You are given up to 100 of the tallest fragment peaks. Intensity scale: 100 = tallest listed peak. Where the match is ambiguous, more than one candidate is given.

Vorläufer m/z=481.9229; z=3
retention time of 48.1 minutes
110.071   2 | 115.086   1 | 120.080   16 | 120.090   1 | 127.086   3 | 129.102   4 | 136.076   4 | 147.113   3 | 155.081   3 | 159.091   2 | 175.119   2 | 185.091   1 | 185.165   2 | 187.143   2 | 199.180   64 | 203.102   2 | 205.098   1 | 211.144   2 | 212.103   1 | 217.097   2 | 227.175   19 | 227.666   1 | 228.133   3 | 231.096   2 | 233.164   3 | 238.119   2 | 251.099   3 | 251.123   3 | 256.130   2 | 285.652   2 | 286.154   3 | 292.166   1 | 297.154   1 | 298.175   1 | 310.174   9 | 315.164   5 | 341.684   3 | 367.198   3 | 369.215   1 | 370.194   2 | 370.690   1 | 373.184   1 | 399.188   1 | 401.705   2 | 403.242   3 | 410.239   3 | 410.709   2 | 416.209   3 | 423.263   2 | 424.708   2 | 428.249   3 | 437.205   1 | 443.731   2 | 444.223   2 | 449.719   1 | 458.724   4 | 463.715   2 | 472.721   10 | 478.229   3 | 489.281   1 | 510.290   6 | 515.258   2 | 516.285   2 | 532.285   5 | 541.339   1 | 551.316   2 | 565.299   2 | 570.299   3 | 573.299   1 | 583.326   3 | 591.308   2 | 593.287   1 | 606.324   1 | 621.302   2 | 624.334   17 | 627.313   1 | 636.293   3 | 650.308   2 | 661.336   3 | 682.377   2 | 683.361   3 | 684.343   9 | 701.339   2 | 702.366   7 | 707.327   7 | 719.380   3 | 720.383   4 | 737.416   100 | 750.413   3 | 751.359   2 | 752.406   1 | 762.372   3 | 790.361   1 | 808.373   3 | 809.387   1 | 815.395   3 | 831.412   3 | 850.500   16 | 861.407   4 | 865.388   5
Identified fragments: {"175.119": "y1 +R", "403.242": "y3 +GK[+43.0058]", "532.285": "y4 +E", "661.336": "y5 +E", "762.372": "y6 +T", "286.154": "b2 +VW", "373.184": "b3 +S", "583.326": "b5 +PL", "515.258": "y4-NH3", "159.091": "Imm-W"}
Assignment: VWSPLVTEEGK[+43.0058]R
Certainty: 40%
Next best: anything else (confidence 60%)
Precursor neutral mass: 1442.747 Da

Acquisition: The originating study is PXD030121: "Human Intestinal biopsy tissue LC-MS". Species of origin: Homo sapiens. The sample: material: colon biopsy tissue; clinical group: severe ulcerative colitis; treatment: none (no infliximab history). Enzyme used for proteolysis: trypsin. MS2 spectra: HCD, acquired on Orbitrap Exploris 480.